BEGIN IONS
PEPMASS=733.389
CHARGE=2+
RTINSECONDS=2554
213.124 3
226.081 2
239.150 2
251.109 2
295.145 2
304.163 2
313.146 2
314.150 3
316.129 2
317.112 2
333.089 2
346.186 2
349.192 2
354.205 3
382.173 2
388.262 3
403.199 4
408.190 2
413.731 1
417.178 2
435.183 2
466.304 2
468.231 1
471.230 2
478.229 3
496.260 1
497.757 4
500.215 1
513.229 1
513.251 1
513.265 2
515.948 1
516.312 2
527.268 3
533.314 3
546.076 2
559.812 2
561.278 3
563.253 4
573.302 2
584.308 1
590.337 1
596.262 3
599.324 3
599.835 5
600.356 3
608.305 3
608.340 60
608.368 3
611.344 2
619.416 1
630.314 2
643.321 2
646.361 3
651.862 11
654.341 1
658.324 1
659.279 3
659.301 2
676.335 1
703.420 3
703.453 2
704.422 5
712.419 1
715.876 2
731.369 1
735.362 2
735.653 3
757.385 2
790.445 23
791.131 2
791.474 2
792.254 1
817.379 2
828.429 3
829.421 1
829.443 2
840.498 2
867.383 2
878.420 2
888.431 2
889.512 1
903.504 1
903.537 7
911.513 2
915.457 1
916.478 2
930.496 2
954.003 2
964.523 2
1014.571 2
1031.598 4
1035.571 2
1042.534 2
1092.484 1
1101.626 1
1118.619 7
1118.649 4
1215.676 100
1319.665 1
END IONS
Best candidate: YSPSQISAMILQK
Estimated confidence: 99%
Other contenders: none found
Modifications: none
Calculated monoisotopic mass: 1464.7647 Da
Matched intensity: 61%
Bond coverage: 9 of 12
Taxon: Brucella abortus
Measured neutral mass: 1464.763 Da
Peaks accounted for:
y3: 388.262
int ISAM: 403.199
b4-H2O: 417.178
b4: 435.183
int PSQIS: 513.265
y10++: 559.812
b5: 563.253
int PSQISA: 584.308
y11-NH3++: 599.835
y11++: 608.340
y12++: 651.862
b6-H2O: 658.324
b6-NH3: 659.301
b6: 676.335
y6: 703.420
y7: 790.445
b8-NH3: 817.379
y8: 903.537
y9-NH3: 1014.571
y9: 1031.598
y10: 1118.619
y11: 1215.676
b12: 1319.665

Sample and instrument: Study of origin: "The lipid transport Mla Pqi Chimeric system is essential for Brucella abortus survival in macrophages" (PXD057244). The analysed material came from Brucella abortus. Sample details: material: cell lysate; extract: Strep-tag affinity pull-down of MpcA (MagStrep XT beads). Enzyme: trypsin. What were the spectra measured on? timsTOF Pro.